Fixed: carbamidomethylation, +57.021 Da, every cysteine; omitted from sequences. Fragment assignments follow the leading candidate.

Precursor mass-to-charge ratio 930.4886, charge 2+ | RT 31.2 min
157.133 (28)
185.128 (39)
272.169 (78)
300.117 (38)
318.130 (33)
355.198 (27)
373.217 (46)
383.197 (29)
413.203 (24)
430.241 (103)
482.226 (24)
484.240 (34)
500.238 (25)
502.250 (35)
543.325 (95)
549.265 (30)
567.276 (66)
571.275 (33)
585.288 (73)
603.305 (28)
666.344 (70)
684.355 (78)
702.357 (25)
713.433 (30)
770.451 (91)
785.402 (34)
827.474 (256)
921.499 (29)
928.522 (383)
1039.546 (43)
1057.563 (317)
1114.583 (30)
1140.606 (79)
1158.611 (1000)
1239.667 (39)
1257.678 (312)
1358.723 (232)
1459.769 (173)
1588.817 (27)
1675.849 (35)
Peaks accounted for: 272.169 [y2] | 373.217 [y3] | 430.241 [y4] | 543.325 [y5] | 713.433 [y7] | 770.451 [y8] | 827.474 [y9] | 928.522 [y10] | 1057.563 [y11] | 1158.611 [y12] | 1257.678 [y13] | 1358.723 [y14] | 1459.769 [y15] | 1675.849 [y17] | 185.128 [b2] | 502.250 [b5] | 1588.817 [b17] | 1039.546 [y11-H2O] | 1140.606 [y12-H2O] | 1239.667 [y13-H2O] | 484.240 [b5-H2O] | 585.288 [b6-H2O] | 684.355 [b7-H2O] | 785.402 [b8-H2O] | 157.133 [a2] | 300.117 [int SET-H2O] | 318.130 [int SET]
Ranking:
#1 ALSETTVTETGGGILGTPR | 99%
Modified residues: none | Formula: C78H134N22O30 | From protein: non-specific serine/threonine protein kinase (spk1, A0A0D8FWM5) | Residues: 146-164 | Species: Ferrimicrobium acidiphilum | Stretches of unproven order: A1-L2, S3-E4, G13-I14, P18-R19

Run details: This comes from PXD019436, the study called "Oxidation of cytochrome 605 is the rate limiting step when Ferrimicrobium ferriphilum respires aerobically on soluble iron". The biological source of the sample is Ferrimicrobium acidiphilum DSM 19497. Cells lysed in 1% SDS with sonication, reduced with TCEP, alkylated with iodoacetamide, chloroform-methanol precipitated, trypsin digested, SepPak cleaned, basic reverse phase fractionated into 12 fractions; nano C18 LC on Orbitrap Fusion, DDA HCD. Sample details: strain: DSM 19497; material: cells. enzyme=trypsin. Fragmentation: HCD; instrument: Orbitrap Fusion.